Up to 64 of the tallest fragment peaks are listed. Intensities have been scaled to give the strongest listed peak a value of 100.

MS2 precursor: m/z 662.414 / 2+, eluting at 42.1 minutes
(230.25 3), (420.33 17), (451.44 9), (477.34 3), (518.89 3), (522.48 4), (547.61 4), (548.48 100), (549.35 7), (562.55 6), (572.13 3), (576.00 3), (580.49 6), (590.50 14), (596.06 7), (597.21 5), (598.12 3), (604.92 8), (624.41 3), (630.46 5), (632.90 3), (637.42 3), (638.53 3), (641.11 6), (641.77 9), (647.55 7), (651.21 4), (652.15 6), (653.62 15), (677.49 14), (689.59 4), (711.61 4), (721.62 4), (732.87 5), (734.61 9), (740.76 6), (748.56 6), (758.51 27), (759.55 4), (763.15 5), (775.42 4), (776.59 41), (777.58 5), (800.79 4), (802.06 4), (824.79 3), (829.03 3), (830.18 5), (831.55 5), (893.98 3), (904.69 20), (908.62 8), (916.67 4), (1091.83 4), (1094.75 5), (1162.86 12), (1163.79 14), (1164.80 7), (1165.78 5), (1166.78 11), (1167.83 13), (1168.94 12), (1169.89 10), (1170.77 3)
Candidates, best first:
#1 (tmtpro)-DGLSVPK(tmtpro) 99%
Elemental formula: C47[13C]14H104N10[15N]4O17
Calculated monoisotopic mass: 1322.8055 Da
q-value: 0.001
Protein match: UPF0688 protein C1orf174 (C1orf174, Q8IYL3)
Protein's organism: Homo sapiens
Observed mass: 1322.813 Da
Order taken from the database: none
Annotation: y1 (451.44), y2 (548.48), y3 (647.55), y4 (734.61), y6 (904.69), b1 (420.33), b2 (477.34), b3 (590.50), b4 (677.49), b5 (776.59), y3-NH3 (630.46), b5-H2O (758.51), a3 (562.55), a5 (748.56), p-H2O 2+ (653.62), y2 13C (549.35), b5-H2O 13C (759.55), b5 13C (777.58)

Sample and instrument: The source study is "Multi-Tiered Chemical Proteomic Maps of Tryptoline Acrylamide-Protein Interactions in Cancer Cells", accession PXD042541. Sampled organism(s): Homo sapiens. Proteins were proteolysed with trypsin. Fragmentation type: CID. The fragment scans are low resolution (about ±0.5 m/z).